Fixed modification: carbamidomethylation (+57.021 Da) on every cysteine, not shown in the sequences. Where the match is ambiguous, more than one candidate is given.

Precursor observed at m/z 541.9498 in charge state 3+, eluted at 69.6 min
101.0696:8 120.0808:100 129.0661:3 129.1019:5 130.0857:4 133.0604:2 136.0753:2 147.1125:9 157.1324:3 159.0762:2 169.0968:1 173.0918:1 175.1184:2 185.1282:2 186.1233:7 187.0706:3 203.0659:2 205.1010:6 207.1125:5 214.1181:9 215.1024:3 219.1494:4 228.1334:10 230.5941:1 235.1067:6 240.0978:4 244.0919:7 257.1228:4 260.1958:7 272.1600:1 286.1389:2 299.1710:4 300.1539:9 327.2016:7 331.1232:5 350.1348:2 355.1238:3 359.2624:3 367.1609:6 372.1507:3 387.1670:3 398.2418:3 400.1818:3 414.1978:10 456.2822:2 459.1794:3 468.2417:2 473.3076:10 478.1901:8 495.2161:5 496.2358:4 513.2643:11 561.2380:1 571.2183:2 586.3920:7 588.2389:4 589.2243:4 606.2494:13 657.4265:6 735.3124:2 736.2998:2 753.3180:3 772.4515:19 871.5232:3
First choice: FSDQQFVDAINVIK
Reliability: 0.99
Other contenders: none
Modified residues: none; Mass error: -1.8 ppm; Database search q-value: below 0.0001; Protein match: Multiple sugar transport system substrate-binding protein (HMPREF9195_01391, A0AA87NRL8); Order not fixed by the main ion series: F1-S2
Peak identities: 147.1125 -> y1; 260.1958 -> y2; 359.2624 -> y3; 473.3076 -> y4; 586.3920 -> y5; 657.4265 -> y6; 772.4515 -> y7; 871.5232 -> y8; 235.1067 -> b2; 350.1348 -> b3; 478.1901 -> b4; 606.2494 -> b5; 753.3180 -> b6; 129.1019 -> y1-H2O; 130.0857 -> y1-NH3; 456.2822 -> y4-NH3; 588.2389 -> b5-H2O; 589.2243 -> b5-NH3; 735.3124 -> b6-H2O; 736.2998 -> b6-NH3; 207.1125 -> a2; 157.1324 -> AI-CO internal; 159.0762 -> DA-CO internal; 185.1282 -> AI internal; 186.1233 -> NV-CO internal; 187.0706 -> DA internal; 203.0659 -> SD internal; 214.1181 -> NV internal; 215.1024 -> VD internal; 228.1334 -> IN internal; 244.0919 -> DQ internal; 257.1228 -> QQ internal; 286.1389 -> VDA internal; 299.1710 -> AIN internal; 300.1539 -> DAI internal; 327.2016 -> INV internal; 331.1232 -> SDQ internal; 372.1507 -> DQQ internal; 414.1978 -> DAIN internal; 459.1794 -> SDQQ internal; 101.0696 -> imm. Q; 120.0808 -> imm. F

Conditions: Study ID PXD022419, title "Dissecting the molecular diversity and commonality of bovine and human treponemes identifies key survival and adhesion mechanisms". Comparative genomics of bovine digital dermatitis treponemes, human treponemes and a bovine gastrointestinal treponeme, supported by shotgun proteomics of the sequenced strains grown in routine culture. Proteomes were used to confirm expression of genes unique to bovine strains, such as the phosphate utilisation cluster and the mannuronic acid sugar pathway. Sample details: material: cell pellet. Enzyme used for proteolysis: trypsin. Instrument = Q Exactive.